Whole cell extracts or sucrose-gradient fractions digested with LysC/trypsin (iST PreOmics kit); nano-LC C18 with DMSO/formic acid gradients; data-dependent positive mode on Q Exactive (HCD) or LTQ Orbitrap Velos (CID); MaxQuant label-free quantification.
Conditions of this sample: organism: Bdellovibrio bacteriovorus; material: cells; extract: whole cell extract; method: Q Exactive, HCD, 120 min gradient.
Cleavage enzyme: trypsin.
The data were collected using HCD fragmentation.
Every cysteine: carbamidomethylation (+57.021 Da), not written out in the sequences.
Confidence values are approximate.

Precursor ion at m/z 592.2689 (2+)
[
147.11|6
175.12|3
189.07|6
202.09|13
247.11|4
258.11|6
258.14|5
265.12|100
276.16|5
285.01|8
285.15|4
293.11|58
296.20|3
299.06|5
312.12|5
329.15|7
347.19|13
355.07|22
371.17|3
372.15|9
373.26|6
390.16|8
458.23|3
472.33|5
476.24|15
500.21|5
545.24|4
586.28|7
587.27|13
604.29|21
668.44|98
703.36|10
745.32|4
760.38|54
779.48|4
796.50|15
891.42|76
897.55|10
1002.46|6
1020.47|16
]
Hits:
  YEMGVQEAEK | 0.99
Monoisotopic mass: 1182.5227 Da
Precursor error: +0.5 ppm
Share of listed intensity explained: 64%
Species: Bdellovibrio bacteriovorus
Observed mass: 1182.523 Da
Ion assignments: [(147.11, "y(1)"), (276.16, "y(2)"), (347.19, "y(3)"), (476.24, "y(4)"), (604.29, "y(5)"), (703.36, "y(6)"), (760.38, "y(7)"), (891.42, "y(8)"), (1020.47, "y(9)"), (293.11, "b(2)"), (258.14, "y(2)-H2O"), (586.28, "y(5)-H2O"), (587.27, "y(5)-NH3"), (1002.46, "y(9)-H2O"), (265.12, "a(2)"), (189.07, "internal MG"), (258.11, "internal QE"), (285.15, "internal GVQ"), (329.15, "internal QEA")]